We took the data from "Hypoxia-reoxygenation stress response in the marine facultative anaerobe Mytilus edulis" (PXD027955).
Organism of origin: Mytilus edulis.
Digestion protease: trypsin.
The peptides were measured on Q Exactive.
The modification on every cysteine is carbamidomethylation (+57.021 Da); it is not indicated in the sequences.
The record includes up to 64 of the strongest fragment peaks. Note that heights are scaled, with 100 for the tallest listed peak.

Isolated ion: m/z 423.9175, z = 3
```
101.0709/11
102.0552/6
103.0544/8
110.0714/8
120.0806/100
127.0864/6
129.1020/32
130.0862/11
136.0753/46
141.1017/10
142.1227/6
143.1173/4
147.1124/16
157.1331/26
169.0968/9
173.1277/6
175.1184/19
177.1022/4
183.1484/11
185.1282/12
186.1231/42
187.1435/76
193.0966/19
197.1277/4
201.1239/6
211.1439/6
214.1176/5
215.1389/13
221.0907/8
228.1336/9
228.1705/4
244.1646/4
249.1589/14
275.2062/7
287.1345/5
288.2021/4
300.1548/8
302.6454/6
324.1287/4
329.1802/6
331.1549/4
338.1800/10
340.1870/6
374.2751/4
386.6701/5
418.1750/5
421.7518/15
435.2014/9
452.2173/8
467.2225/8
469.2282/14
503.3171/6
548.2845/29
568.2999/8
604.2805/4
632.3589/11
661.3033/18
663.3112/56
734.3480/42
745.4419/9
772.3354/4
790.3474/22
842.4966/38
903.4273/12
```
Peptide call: TLNVPLEEVKK - confident
Mass error: -2.6 ppm | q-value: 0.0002 | Measured neutral mass: 1268.731 Da | Order not shown by the fragments: T1-L2
Fragment ions:
102.0552 E immonium
129.1020 y1-H2O
130.0862 y1-NH3
147.1124 y1
187.1435 a2
197.1277 b2-H2O
215.1389 b2
275.2062 y2
329.1802 b3
340.1870 internal PLE
374.2751 y3
421.7518 y7++
469.2282 internal PLEE
503.3171 y4
568.2999 internal PLEEV
632.3589 y5
745.4419 y6
842.4966 y7
Likely also present: FGYLEGHEYR [z=3] - y1 175.1184, y2 338.1800, y3 467.2225, y4 604.2805, y5 661.3033, y6 790.3474, y7 903.4273